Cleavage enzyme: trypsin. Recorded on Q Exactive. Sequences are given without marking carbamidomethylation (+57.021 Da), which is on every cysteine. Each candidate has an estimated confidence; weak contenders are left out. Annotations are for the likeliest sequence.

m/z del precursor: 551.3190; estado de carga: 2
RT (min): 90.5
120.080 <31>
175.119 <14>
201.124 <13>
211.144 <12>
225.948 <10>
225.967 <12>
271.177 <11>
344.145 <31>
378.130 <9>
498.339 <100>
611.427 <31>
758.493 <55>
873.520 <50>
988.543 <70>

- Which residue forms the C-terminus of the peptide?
  R = arginine.

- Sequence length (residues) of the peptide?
  Length: 9 residues.

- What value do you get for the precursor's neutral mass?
  1100.623 Da. Working: subtract the proton mass 1.00728 from the m/z, then multiply by 2.

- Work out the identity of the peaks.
  y1 = 175.119; y4 = 498.339; y5 = 611.427; y6 = 758.493; y7 = 873.520; y8 = 988.543; b3 = 344.145; y2-NH3 = 271.177; a2 = 201.124; int(LP) = 211.144; int(DDF) = 378.130; immonium F = 120.080

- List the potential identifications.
  IDDFLPILR
Estimated confidence: secure
Also possible: none

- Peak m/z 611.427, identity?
  The identity of the m/z 611.427 peak is y5: the last 5 residues (LPILR), charge 1+.

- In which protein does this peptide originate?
  Cytochrome P450 77 A20 (CYP77A20, A0A3Q7IPR0), residues 220 to 228.

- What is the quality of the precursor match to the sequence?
  Since the calculated m/z is 551.3188, the error works out to +0.4 ppm.

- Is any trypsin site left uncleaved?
  It has none.